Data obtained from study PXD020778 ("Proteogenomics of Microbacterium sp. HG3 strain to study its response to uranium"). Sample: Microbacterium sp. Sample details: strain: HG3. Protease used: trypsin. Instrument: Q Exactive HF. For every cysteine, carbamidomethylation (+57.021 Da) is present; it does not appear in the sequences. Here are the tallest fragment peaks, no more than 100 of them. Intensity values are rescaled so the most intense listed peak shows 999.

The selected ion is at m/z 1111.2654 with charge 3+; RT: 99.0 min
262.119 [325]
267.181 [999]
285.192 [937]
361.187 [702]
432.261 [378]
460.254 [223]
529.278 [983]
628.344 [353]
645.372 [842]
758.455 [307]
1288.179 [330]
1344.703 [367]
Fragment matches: b3+ = 285.192, b4+ = 432.261, b6+ = 645.372, b7+ = 758.455, b3-H2O+ = 267.181, b5-NH3+ = 529.278, b6-NH3+ = 628.344, int(FN) = 262.119, int(VFN) = 361.187, int(VFNV) = 460.254
Candidate: GKVFNVIGEVLNLEPGETIEVTERWPIHR
Probability: 60%
Neutral mass: 3330.774 Da